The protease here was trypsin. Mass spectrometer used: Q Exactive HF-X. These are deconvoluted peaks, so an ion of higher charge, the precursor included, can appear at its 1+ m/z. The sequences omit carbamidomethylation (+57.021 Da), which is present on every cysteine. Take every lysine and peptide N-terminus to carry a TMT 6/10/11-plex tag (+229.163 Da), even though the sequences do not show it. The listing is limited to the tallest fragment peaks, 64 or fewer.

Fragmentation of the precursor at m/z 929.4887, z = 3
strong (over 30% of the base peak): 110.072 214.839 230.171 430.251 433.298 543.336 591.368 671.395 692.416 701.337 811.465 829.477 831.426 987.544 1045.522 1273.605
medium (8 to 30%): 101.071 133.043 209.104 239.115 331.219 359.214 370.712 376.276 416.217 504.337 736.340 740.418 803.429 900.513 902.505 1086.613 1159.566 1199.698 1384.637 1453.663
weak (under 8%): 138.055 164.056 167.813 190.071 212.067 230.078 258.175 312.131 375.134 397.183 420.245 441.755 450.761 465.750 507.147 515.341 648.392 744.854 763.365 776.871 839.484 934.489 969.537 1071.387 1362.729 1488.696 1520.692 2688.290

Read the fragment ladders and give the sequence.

Precursor: m/z 929.4887; charge: 3+; neutral mass: 2785.444 Da.

Reading from the C-terminal end, the y series starts at water plus a proton (19.018):
y1 376.276: +357.258 = K(+229.16)
y2 433.298: +57.022 = G
y3 504.337: +71.039 = A
y4 591.368: +87.031 = S
y5 692.416: +101.048 = T
y6 829.477: +137.061 = H
y7 900.513: +71.036 = A
y8 987.544: +87.031 = S
y9 1086.613: +99.069 = V
y10 1199.698: +113.085 = L/I
From the last y ion to the intact peptide (MH+): 1586.75 = residues not identified by this step

b ladder from the N-terminus, baseline proton = 1.007:
b1 359.214: +358.207 = E with the terminal +229.16
b2 430.251: +71.037 = A
b3 543.336: +113.085 = L/I
b4 671.395: +128.059 = Q
b5 831.426: +160.031 = C(+57.02)
b7 1045.522: +214.096 = a gap that could be D + V
b8 1159.566: +114.044 = N
b9 1273.605: +114.039 = N
b11 1488.696: +215.091 = a gap that could be N + T, or Q + S

The complement of y 1199.698 lies 99.06 from b 1488.696: V

What the steps support is EALQC[214.096 Da]NN[215.091 Da]VLVSAHTSAGK; they leave the rest open. Each L may be isoleucine.

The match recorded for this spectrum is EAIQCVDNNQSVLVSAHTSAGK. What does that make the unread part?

214.096 = VD (calculated 214.095)
215.091 = QS (calculated 215.091)
Whole peptide: calculated 2785.443 Da, measured 2785.444.

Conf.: firm, 99%
Peaks accounted for:
692.416,y5
591.368,y4
671.395,b4
987.544,y8
829.477,y6
230.171,cleaved tag
543.336,b3
110.072,H immonium
1273.605,b9
831.426,b5
1045.522,b7
430.251,b2
811.465,y6-H2O
433.298,y2
1199.698,y10
504.337,y3
1086.613,y9
900.513,y7
359.214,b1
376.276,y1
1384.637,b10-NH3
803.429,a5
1159.566,b8
209.104,int AH
331.219,a1
101.071,Q immonium
133.043,C(cam) immonium
239.115,int HT
375.134,int CVD
515.341,a3
441.755,y7-H2O(2+)
969.537,y8-H2O
1488.696,b11
230.078,int DN
397.183,int SAHT
450.761,y7(2+)